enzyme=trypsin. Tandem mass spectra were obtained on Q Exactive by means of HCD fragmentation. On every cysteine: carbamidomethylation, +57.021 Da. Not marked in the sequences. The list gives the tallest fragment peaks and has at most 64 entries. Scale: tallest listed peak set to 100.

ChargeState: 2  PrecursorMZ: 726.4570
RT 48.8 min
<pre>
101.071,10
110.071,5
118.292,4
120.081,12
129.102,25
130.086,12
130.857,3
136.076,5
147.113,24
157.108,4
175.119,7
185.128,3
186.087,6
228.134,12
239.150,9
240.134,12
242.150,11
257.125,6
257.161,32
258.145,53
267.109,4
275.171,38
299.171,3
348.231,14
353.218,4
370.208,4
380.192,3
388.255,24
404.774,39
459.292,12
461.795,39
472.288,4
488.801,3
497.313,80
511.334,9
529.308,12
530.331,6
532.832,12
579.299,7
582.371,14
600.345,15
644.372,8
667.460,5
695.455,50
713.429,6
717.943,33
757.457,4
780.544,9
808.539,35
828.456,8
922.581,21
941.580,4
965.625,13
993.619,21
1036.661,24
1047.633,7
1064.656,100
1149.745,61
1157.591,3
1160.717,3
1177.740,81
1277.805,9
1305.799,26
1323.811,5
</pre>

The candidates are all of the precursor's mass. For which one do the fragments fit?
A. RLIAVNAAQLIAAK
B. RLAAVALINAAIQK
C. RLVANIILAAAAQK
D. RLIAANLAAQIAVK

The answer is B. Compare the matched b and y ions: 3 for A, 22 for B, 4 for C and 2 for D.

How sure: 0.99
Assignments: 101.07 = Imm-Q, 129.10 = y1-H2O, 130.09 = y1-NH3, 147.11 = y1, 185.13 = int(LA), 186.09 = int(NA), 228.13 = int(IN), 242.15 = int(IQ), 257.13 = int(NAA), 257.16 = y2-H2O, 258.15 = y2-NH3, 275.17 = y2, 299.17 = int(INA), 348.23 = b7^2, 370.21 = int(INAA), 388.26 = y3, 404.77 = b8^2, 459.29 = y4, 461.80 = b9^2, 488.80 = b10-NH3^2, 497.31 = b10^2, 511.33 = b5, 530.33 = y5, 532.83 = b11^2, 582.37 = b6, 644.37 = y6, 667.46 = a7, 695.46 = b7, 717.94 = precursor-NH3^2, 757.46 = y7, 780.54 = a8, 808.54 = b8, 922.58 = b9, 941.58 = y9, 965.63 = a10, 993.62 = b10, 1036.66 = a11, 1047.63 = b11-NH3, 1064.66 = b11, 1149.75 = a12, 1160.72 = b12-NH3, 1177.74 = b12, 1277.81 = a13, 1305.80 = b13